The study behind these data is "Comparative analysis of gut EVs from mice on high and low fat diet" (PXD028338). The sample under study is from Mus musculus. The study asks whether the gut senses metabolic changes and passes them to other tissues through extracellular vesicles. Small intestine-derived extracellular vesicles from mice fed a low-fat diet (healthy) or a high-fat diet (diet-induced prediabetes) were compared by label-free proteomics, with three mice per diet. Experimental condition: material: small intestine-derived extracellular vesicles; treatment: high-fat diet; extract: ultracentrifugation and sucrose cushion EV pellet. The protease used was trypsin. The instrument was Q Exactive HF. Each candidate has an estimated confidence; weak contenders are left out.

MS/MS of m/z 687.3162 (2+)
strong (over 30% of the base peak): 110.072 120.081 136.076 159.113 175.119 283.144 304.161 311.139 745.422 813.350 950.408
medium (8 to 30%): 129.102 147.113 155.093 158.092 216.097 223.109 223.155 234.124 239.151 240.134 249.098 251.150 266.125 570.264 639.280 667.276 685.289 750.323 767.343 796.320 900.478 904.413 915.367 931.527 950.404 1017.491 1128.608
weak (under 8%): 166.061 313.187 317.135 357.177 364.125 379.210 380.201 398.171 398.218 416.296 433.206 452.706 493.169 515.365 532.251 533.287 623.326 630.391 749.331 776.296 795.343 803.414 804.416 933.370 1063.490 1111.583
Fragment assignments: [(175.119, "y1"), (304.161, "y2"), (433.206, "y3"), (570.264, "y4"), (685.289, "y5"), (813.350, "y6"), (950.408, "y7"), (1063.490, "y8"), (532.251, "y8²⁺"), (311.139, "b2"), (158.092, "y1-NH3"), (667.276, "y5-H2O"), (795.343, "y6-H2O"), (796.320, "y6-NH3"), (398.171, "y6-H2O²⁺"), (283.144, "a2"), (223.155, "int. LH-CO"), (251.150, "int. LH"), (266.125, "int. HQ"), (379.210, "int. LHQ"), (398.218, "int. FLH"), (110.072, "imm. H"), (120.081, "imm. F"), (136.076, "imm. Y")]
Sequence: YFLHQS[Formyl]HEER (very likely, 90%)
Modified residues: formylation on S6; Monoisotopic mass: 1372.6160 Da; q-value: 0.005; Source protein: Ferritin heavy chain (Fth1, P09528); Residues: 55-64; Organism: Mus musculus